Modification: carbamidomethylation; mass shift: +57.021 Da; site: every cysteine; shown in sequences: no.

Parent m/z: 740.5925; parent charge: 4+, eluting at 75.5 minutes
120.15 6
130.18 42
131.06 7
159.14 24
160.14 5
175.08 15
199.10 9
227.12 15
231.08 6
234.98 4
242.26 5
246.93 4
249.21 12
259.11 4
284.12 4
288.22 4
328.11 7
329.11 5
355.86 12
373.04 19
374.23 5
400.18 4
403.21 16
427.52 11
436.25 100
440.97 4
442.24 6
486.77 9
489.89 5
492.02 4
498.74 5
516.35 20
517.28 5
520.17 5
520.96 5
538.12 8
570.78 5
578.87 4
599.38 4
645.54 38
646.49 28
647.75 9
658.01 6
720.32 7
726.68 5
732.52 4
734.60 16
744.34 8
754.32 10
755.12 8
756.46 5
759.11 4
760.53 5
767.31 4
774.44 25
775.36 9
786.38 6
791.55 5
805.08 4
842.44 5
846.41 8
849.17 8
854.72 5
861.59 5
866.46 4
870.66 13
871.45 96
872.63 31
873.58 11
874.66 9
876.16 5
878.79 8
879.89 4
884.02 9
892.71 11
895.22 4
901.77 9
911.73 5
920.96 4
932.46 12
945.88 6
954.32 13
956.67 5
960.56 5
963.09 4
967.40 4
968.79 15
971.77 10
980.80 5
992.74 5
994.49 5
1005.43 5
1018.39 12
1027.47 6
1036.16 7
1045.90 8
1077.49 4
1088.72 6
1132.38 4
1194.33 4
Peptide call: EFNFPHEYKEYESTWTPEEIVER [0.99]
Calculated monoisotopic mass: 2958.3348 Da | Error: +2.1 ppm | Backbone bonds with an ion: 8 of 22 | Residues the ladder does not order: E1-T14, V21-E22
Labelled peaks: 120.15 is imm. F; 159.14 is imm. W; 175.08 is y1; 249.21 is a2; 259.11 is b2-18; 403.21 is y3; 436.25 is y7(2+); 486.77 is y8(2+); 516.35 is y4; 517.28 is y4 isotope; 645.54 is y5; 754.32 is b6-18; 774.44 is y6; 775.36 is y6 isotope; 871.45 is y7; 872.63 is y7 isotope; 901.77 is b14(2+); 994.49 is b15(2+)

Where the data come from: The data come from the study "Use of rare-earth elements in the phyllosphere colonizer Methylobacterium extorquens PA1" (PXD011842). The sample was prepared from Methylorubrum extorquens PA1. Experimental condition: strain: PA1; material: bacterial cells. Protease: trypsin. Spectra were recorded on Orbitrap Fusion using HCD fragmentation. Fragment tolerance: 0.5 m/z.